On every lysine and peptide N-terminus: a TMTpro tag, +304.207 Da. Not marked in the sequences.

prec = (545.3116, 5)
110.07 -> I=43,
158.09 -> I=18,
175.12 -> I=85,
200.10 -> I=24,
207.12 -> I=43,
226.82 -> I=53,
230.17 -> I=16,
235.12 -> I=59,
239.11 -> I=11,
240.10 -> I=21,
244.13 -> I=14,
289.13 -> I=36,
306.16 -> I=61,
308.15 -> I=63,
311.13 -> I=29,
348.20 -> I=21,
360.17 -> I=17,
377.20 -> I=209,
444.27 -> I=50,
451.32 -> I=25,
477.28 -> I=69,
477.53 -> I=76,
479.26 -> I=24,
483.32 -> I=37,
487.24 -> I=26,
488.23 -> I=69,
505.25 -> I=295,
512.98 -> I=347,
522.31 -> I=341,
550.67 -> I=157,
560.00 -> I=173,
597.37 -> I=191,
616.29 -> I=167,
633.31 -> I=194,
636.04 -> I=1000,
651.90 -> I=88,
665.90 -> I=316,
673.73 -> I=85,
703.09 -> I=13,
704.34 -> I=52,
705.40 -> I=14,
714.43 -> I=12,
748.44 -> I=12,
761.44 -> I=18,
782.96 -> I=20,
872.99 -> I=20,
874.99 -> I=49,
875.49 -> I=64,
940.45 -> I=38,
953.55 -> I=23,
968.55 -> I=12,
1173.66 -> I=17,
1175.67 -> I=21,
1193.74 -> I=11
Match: EKVVEHPHILDIAQQAMR
Confidence: 99%
Monoisotopic mass: 2721.5245 Da | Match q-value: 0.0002 | Measured neutral mass: 2721.522 Da
Labelled peaks: H immonium = 110.07; y(1)-NH3 = 158.09; y(1) = 175.12; internal-AQ = 200.10; internal-HP-CO = 207.12; internal-HP = 235.12; y(2)-NH3 = 289.13; y(2) = 306.16; internal-PHI = 348.20; y(3)-NH3 = 360.17; y(3) = 377.20; b(6)(3+) = 444.27; internal-HILD = 479.26; b(3)(2+) = 483.32; y(4)-H2O = 487.24; y(4)-NH3 = 488.23; y(4) = 505.25; b(8)(3+) = 522.31; b(9)(3+) = 560.00; b(5)(2+) = 597.37; y(5)-NH3 = 616.29; y(5) = 633.31; b(11)(3+) = 636.04; b(6)(2+) = 665.90; b(12)(3+) = 673.73; y(6) = 704.34; b(7)(2+) = 714.43; b(8)(2+) = 782.96; b(11)(2+) = 953.55; b(15)(2+) = 1173.66; b(5) = 1193.74

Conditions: Proteolysis: trypsin. The measurements were made on Orbitrap Fusion Lumos.